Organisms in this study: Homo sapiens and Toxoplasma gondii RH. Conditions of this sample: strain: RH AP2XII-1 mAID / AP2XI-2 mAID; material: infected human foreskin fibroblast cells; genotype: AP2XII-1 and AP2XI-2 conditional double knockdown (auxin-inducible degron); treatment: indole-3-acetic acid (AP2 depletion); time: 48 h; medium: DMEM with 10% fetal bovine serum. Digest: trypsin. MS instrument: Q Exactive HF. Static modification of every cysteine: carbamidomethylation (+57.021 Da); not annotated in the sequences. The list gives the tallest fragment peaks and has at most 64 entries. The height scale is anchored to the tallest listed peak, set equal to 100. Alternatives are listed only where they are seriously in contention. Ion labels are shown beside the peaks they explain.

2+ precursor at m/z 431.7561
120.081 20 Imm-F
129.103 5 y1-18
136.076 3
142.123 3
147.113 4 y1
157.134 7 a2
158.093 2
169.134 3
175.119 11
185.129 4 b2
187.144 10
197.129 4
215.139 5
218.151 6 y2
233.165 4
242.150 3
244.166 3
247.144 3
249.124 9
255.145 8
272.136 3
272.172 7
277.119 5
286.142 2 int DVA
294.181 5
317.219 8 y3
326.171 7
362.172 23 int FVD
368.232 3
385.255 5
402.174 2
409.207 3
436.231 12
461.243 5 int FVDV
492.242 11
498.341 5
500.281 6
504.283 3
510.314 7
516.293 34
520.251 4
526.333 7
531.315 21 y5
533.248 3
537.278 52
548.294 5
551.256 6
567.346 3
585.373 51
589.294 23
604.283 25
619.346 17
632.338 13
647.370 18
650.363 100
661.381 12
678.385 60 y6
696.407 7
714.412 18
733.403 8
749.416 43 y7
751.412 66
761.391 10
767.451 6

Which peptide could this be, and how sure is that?
LAFVDVAK - confident
Further peaks fit a co-eluting peptide: LTLTFNR, 2+, precursor 432.75. Ions: y1 175.12, b2 215.14, y3 436.23, y4 537.28, y5 650.36, y6 751.41